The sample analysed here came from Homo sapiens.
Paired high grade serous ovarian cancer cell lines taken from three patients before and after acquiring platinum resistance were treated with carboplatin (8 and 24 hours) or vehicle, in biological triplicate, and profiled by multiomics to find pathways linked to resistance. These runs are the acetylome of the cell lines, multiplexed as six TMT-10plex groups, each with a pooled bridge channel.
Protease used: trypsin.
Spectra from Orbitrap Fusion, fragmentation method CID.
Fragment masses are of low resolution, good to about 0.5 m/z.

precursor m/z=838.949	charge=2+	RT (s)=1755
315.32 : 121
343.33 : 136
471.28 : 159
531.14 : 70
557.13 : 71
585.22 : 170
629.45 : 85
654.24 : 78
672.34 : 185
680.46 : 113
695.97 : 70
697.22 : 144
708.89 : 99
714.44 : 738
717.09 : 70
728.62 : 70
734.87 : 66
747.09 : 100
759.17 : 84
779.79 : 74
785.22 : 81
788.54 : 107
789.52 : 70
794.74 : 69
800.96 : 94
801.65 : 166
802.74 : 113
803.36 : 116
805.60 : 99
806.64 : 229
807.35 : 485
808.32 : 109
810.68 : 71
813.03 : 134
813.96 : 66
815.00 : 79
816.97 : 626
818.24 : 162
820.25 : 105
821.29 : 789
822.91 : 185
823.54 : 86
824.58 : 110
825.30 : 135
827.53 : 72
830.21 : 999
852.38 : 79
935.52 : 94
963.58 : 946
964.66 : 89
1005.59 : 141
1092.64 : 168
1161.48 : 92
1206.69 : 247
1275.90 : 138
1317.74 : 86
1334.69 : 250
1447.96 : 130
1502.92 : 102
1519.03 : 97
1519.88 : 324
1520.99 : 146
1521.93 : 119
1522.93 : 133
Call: (tmt)-LQNSYQPTNK(ac)GR (prob. 99%)
Theoretical neutral mass: 1675.8845 Da | Matched intensity: 39% | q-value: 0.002 | Measured neutral mass: 1675.883 Da | Order taken from the database: Y5-Q6, P7-G11
Fragment ions:
714.44	y6
1005.59	y8
1092.64	y9
1206.69	y10
1334.69	y11
343.33	b1
471.28	b2
672.34	b4
963.58	b6
1502.92	b11
824.58	y7-H2O
1317.74	y11-NH3
315.32	a1
830.21	parent-H2O++
964.66	b6 M+1